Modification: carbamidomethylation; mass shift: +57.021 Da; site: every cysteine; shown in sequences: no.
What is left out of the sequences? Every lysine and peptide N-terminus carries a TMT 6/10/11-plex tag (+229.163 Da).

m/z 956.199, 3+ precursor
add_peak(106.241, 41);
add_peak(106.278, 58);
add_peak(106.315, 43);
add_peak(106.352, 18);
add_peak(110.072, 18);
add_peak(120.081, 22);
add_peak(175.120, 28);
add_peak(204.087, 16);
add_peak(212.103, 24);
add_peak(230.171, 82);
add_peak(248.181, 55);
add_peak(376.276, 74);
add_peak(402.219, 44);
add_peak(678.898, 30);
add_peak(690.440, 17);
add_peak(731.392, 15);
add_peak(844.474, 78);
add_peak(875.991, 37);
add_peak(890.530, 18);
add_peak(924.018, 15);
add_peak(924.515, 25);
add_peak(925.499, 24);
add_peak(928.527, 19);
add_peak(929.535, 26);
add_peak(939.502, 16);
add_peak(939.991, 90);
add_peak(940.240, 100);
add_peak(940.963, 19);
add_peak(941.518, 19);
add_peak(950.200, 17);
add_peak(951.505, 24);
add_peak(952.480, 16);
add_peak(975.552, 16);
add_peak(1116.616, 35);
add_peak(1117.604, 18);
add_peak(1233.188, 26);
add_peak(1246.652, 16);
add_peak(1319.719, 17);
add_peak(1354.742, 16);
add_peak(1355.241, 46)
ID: GDFGPTLGLLRPAPEPEAEGSAVK
Conf.: 90%
Modified residues: only the fixed ones
Elemental formula: C123[13C]8H210N30[15N]2O39
Calculated mass: 2865.5642 Da
Intensity explained: 35%
Bond coverage: 9 of 23
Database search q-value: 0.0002
Protein match: Myocyte-specific enhancer factor 2D (Mef2d, O89038)
Location: 474-497
Measured neutral mass: 2865.575 Da
Assignments: Imm-F at 120.081, intact tag at 230.171, y1+ at 376.276, b2+ at 402.219, b11++ at 678.898, y5+ at 690.440, b15++ at 875.991, y7+ at 890.530, b16++ at 924.515, precursor-H2O+++ at 950.200, y17++ at 975.552, y9+ at 1116.616, b20++ at 1117.604, y22++ at 1233.188

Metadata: The specimen is from Rattus norvegicus. Sample conditions: material: adenohypophysis; multiplexed conditions: negative control and GnRH (gonadorelin) treated. Protein cleavage by trypsin. Measured on Q Exactive HF (HCD).